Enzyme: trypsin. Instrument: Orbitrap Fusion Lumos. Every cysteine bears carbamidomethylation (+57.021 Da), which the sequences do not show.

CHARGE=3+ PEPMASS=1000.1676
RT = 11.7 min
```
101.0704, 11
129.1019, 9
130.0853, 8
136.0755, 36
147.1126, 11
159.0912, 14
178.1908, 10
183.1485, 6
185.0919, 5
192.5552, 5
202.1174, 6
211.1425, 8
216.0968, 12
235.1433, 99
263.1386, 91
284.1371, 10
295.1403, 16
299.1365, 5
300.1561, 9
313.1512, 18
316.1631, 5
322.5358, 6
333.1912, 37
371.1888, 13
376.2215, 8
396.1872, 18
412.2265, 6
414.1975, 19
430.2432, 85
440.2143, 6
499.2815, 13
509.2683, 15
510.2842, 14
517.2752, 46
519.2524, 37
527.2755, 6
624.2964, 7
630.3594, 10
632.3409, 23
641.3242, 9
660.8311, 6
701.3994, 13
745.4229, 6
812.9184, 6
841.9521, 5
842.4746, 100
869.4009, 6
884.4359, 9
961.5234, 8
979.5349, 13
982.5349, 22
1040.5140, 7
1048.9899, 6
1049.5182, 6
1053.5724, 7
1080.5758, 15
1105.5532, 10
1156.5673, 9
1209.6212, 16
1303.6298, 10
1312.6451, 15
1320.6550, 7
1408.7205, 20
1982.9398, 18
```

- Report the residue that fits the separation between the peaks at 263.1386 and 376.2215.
  That is a gap of 113.0829, so it matches leucine or isoleucine (L/I) (residue mass 113.0841).

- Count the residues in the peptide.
  27 residues in total.

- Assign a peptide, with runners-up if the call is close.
  * YVLPSQTLNSQGSSQAQETHPLLGEWK: 99%

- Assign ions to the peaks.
  y1 at 147.1126 | y2 at 333.1912 | y4 at 519.2524 | y5 at 632.3409 | y6 at 745.4229 | y7 at 842.4746 | y8 at 979.5349 | y9 at 1080.5758 | y10 at 1209.6212 | y12 at 1408.7205 | y16++ at 884.4359 | y18 at 1982.9398 | y19++ at 1048.9899 | y20++ at 1105.5532 | b2 at 263.1386 | b3 at 376.2215 | y1-H2O at 129.1019 | y1-NH3 at 130.0853 | y2-NH3 at 316.1631 | y8-H2O at 961.5234 | y11-NH3 at 1320.6550 | y11-NH3++ at 660.8311 | y24-NH3++ at 1303.6298 | a2 at 235.1433 | int. LP-CO at 183.1485 | int. PS at 185.0919 | int. LP at 211.1425 | int. SQ at 216.0968 | int. PSQ-H2O at 295.1403 | int. LGE at 300.1561 | int. PSQ at 313.1512 | int. PSQT at 414.1975 | int. PSQTLN at 641.3242 | Imm-Q at 101.0704 | Imm-Y at 136.0755 | Imm-W at 159.0912